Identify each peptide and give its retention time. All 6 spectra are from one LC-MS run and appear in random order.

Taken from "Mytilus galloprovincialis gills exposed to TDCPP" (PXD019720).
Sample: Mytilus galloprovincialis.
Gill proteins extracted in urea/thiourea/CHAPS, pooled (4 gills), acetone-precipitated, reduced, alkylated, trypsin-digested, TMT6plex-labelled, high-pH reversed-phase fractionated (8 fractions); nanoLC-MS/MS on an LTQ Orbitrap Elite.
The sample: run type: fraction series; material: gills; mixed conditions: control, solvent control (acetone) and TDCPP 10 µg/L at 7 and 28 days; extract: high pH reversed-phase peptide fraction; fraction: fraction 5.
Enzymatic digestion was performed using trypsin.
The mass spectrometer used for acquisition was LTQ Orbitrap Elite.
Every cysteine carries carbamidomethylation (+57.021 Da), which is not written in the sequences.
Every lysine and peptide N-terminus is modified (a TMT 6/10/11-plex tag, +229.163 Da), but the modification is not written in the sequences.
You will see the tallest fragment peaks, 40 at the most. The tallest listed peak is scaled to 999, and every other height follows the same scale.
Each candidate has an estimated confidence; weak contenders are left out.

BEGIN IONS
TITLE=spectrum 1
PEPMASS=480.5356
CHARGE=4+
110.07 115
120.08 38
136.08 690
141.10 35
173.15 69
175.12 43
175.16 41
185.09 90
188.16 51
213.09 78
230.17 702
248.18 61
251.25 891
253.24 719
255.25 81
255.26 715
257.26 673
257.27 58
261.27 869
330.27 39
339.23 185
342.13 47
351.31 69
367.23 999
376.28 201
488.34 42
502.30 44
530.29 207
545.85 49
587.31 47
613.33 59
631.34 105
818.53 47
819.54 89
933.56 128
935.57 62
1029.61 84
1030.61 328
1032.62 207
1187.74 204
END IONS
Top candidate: HYTTPDELKK
How sure: high
Fragment annotation: 367.23 is b1; 230.17 is whole tag; 136.08 is immonium Y; 530.29 is b2; 1187.74 is y6; 376.28 is y1; 339.23 is a1; 110.07 is immonium H; 631.34 is b3; 613.33 is b3-H2O; 545.85 is y5(2+); 342.13 is int PDE; 502.30 is a2; 488.34 is y4(2+)
Elution time: 73.2 minutes

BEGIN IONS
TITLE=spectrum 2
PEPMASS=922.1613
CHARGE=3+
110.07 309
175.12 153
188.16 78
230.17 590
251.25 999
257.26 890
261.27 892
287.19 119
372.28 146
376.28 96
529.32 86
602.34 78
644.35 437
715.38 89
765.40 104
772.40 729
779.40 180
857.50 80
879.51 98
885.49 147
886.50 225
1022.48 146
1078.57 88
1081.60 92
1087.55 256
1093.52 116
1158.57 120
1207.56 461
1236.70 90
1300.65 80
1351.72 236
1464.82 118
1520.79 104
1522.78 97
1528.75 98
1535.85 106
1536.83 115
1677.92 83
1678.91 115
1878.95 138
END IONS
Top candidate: GIEDAGISDAAALDKNYWIQR
How sure: high
Fragment annotation: 772.40 is b6; 230.17 is whole tag; 644.35 is b4; 1087.55 is b9; 1351.72 is y8; 175.12 is y1; 885.49 is b7; 372.28 is a2; 1158.57 is b10; 287.19 is b1; 1464.82 is y9; 1678.91 is y12+i; 1535.85 is y10; 765.40 is y5; 1528.75 is b14; 1236.70 is y7; 715.38 is b5; 529.32 is b3; 1677.92 is y12; 857.50 is a7; 1300.65 is b12; 602.34 is y4
Elution time: 162.3 minutes

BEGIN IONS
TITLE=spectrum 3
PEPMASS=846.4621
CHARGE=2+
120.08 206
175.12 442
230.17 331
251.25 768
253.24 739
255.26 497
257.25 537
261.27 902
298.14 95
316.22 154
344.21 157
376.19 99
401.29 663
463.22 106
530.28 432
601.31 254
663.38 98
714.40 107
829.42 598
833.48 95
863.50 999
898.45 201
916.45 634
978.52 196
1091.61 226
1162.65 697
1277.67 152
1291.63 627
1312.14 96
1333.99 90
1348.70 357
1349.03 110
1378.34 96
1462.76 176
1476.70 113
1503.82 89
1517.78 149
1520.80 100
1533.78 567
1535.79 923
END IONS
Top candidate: NADALDSLFDLIR
How sure: high
Fragment annotation: 863.50 is y7; 1162.65 is y10; 401.29 is y3; 916.45 is b7; 1291.63 is b10; 829.42 is b6; 175.12 is y1; 530.28 is b3; 1348.70 is y12; 230.17 is whole tag; 601.31 is b4; 1091.61 is y9; 120.08 is immonium F; 898.45 is b7-H2O; 978.52 is y8; 344.21 is b1; 316.22 is a1; 1277.67 is y11; 714.40 is b5; 463.22 is int DSLF; 376.19 is int LFD; 663.38 is y5
Elution time: 226.6 minutes

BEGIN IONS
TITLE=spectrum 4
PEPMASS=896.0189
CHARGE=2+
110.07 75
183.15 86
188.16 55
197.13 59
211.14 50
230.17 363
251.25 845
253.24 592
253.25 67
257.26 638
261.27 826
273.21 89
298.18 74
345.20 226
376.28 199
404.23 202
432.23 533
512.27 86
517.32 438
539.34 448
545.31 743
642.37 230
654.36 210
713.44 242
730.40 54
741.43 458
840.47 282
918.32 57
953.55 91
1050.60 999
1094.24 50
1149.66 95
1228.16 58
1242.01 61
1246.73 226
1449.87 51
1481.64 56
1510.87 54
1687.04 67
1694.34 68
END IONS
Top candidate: DSLPVPLSVDYK
How sure: high
Fragment annotation: 1050.60 is y7; 545.31 is b3; 432.23 is b2; 741.43 is b5; 539.34 is y2; 517.32 is a3; 230.17 is whole tag; 840.47 is y5; 713.44 is a5; 642.37 is b4; 1246.73 is y9; 345.20 is b1; 654.36 is y3; 404.23 is a2; 376.28 is y1; 1149.66 is y8; 953.55 is y6; 183.15 is int LP-CO; 512.27 is int PLSVD; 298.18 is int SLP; 197.13 is int PV; 211.14 is int LP
Elution time: 157.9 minutes

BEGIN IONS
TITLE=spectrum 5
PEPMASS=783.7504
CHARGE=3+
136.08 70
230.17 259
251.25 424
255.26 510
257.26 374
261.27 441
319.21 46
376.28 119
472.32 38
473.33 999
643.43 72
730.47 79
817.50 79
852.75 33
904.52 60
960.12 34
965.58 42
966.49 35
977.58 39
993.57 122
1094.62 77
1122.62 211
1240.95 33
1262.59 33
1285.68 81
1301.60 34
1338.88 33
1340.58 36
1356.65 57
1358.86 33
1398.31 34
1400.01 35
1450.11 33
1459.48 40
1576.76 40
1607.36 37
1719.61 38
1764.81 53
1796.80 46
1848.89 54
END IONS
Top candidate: KNYEEYCSSSGIPK
How sure: high
Fragment annotation: 473.33 is y2; 230.17 is whole tag; 1122.62 is b5; 993.57 is b4; 376.28 is y1; 1285.68 is b6; 730.47 is y5; 817.50 is y6; 1094.62 is a5; 643.43 is y4; 136.08 is immonium Y; 904.52 is y7; 1356.65 is y10; 965.58 is a4
Elution time: 93.3 minutes

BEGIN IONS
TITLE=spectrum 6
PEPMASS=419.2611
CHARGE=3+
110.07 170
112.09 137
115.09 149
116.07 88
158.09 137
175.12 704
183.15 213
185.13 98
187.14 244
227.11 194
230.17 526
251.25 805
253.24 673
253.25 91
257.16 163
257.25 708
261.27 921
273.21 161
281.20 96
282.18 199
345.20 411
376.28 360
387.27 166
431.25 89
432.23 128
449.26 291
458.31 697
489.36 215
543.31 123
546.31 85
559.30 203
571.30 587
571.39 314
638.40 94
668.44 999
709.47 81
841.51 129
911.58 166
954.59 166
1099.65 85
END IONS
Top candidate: DSRPIALVR
How sure: high
Fragment annotation: 668.44 is y6; 175.12 is y1; 458.31 is y4; 571.30 is b3-NH3; 230.17 is whole tag; 345.20 is b1; 571.39 is y5; 282.18 is int PIA; 387.27 is y3; 911.58 is y8; 257.16 is y2-NH3; 112.09 is immonium R-NH3; 158.09 is y1-NH3; 432.23 is b2
Elution time: 63.8 minutes